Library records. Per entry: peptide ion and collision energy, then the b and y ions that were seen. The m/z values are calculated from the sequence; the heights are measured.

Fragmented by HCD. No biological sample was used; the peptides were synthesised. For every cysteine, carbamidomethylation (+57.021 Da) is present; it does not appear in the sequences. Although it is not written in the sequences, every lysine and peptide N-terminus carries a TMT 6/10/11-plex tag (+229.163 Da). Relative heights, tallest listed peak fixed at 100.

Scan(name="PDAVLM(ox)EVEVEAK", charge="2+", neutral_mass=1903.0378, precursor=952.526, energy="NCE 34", peak_mz=[376.276,442.250,447.313,513.287,576.355,612.355,675.424,725.440,804.466,872.475,903.535,1001.518,1032.578,1100.586,1179.613,1292.697,1328.697,1391.765,1457.740,1462.802,1528.777], intensity=[48.0,100.0,55.0,41.0,30.0,63.0,23.0,41.0,21.0,7.0,17.0,9.0,11.0,6.0,3.0,6.0,5.0,2.0,3.0,5.0,2.0], label=["y1","b2","y2","b3","y3","b4","y4","b5","y5","b6","y6","b7","y7","b8","y8","y9","b10","y10","b11","y11","b12"])

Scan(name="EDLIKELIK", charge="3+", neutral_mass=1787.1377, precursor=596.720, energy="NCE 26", peak_mz=[376.276,474.240,489.360,529.337,544.876,593.858,601.418,602.444,650.400,657.960,700.408,706.942,715.473,731.486], intensity=[15.0,46.0,14.0,28.0,14.0,36.0,8.0,17.0,28.0,100.0,6.0,27.0,19.0,8.0], label=["y1","b2","y2","b5²⁺","y5²⁺","b6²⁺","y6²⁺","y3","b7²⁺","y7²⁺","b4","b8²⁺","y8²⁺","y4"])

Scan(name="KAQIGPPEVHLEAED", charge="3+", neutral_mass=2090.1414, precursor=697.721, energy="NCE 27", peak_mz=[263.087,294.218,329.736,334.124,393.766,450.308,463.167,478.818,527.345,576.251,640.392,689.927,713.310,758.456,812.378,814.998,879.519,956.629], intensity=[4.2,2.1,2.1,6.2,14.6,16.7,4.2,20.8,6.2,8.3,75.0,100.0,8.3,27.1,4.2,6.2,2.1,2.1], label=["y2","b1²⁺","b2²⁺","y3","b3²⁺","b4²⁺","y4","b5²⁺","b6²⁺","y5","b8²⁺","b9²⁺","y6","b10²⁺","y7","b11²⁺","b12²⁺","b5"])

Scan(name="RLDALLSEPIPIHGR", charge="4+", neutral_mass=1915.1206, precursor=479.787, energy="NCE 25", peak_mz=[185.103,290.172,307.695,369.199,395.240,399.755,456.297,482.283,499.813,564.335,579.336,581.344,612.861,669.403,789.473,1127.662], intensity=[2.0,33.0,2.0,7.0,1.0,1.0,6.0,4.0,6.0,100.0,62.0,3.0,23.0,21.0,1.0,1.0], label=["y3²⁺","y5²⁺","b3²⁺","y3","y7²⁺","b5²⁺","b6²⁺","y4","b7²⁺","b8²⁺","y5","b14³⁺","b9²⁺","b10²⁺","y7","b8"])